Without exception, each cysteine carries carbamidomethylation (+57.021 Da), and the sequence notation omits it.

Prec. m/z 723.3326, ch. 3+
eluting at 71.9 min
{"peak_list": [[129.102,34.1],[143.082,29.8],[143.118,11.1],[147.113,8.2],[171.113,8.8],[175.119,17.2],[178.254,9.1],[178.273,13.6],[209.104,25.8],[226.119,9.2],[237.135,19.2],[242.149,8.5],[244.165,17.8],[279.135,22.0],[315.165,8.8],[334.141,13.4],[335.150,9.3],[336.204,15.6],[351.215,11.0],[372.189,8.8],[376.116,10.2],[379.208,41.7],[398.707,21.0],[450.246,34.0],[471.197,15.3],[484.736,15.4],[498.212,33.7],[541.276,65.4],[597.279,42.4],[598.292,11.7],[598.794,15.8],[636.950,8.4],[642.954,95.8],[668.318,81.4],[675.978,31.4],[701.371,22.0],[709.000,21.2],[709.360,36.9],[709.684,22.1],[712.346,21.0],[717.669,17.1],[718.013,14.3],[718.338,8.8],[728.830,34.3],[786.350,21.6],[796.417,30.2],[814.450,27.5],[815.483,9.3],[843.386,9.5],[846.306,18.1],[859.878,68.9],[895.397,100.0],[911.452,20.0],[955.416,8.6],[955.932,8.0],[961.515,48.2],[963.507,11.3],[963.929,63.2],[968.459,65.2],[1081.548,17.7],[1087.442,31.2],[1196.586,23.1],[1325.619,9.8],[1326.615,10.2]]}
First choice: [Carbamyl]-VVHAFDMEDLGDKAVYCR
Confidence in the match: 0.90
Alternative assignments: none in contention
Mods: carbamylation on the N-terminus
Monoisotopic mass: 2166.9827 Da
Matched intensity: 76%
Bond coverage: 16 of 17
Protein's organism: Mus musculus
Observed mass: 2166.976 Da
Stretches of unproven order: F5-D6
Explained peaks:
b1	143.08
internal-LG-CO	143.12
internal-LG	171.11
y1	175.12
internal-HA	209.10
internal-VH	237.14
b2	242.15
internal-DKA	315.17
internal-AFD	334.14
y2	335.15
a3	351.22
internal-GDKA	372.19
internal-DME	376.12
b3	379.21
y6++	398.71
b4	450.25
internal-HAFD	471.20
y8++	484.74
y3	498.21
y9++	541.28
y4	597.28
y10++	598.79
y16+++	642.95
y5	668.32
y17+++	675.98
b6	712.35
precursor-NH3+++	717.67
y12++	728.83
b14++	786.35
y6	796.42
b7	843.39
y14++	859.88
y15++	895.40
y7	911.45
y16-NH3++	955.42
y16++	963.93
y8	968.46
y9	1081.55
b9	1087.44
y10	1196.59
y11	1325.62
y11 isotope	1326.62

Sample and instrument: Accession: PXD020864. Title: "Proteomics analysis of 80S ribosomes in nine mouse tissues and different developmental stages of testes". Biological source: Mus musculus. Sample conditions: material: kidney; time: adult; extract: 80S ribosome (monosome) proteins. Peptides were produced with trypsin as the protease. These are HCD spectra acquired on Orbitrap Fusion Lumos.